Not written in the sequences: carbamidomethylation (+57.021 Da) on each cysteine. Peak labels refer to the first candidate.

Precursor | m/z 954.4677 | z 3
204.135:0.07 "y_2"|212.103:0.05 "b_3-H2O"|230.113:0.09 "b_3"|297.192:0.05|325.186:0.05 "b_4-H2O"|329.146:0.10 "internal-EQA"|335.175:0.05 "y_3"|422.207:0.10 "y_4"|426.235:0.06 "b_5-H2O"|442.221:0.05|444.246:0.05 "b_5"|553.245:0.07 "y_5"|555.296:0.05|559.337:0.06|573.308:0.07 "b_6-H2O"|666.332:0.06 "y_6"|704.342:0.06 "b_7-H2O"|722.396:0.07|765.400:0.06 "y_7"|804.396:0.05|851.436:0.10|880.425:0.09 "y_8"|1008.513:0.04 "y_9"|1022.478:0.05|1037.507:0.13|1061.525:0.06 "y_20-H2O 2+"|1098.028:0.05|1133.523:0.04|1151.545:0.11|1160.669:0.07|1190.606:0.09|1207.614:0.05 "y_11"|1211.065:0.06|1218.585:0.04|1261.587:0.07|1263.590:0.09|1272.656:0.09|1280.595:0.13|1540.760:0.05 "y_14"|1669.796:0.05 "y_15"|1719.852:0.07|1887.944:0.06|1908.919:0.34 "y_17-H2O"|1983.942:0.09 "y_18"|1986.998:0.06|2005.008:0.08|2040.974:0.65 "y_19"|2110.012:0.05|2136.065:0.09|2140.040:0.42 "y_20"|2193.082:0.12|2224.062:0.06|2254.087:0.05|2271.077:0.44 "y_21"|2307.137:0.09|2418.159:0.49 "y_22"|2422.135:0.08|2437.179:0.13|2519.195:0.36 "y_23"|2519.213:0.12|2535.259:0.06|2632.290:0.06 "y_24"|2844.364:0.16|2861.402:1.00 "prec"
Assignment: AGTLTFMVGGKEEGFEQAKDVLMSMGK, probability 99%
Modifications: none
Molecular formula: C124H201N31O40S3
Calculated monoisotopic mass: 2860.3809 Da
Error: +0.1 ppm
Share of listed intensity explained: 65%
Organism: Nematostella vectensis

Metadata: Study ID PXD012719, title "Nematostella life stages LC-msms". The sample analysed here came from Nematostella vectensis. Proteolysis: trypsin. Run on Q Exactive. These are deconvoluted peaks, so an ion of higher charge, the precursor included, can appear at its 1+ m/z.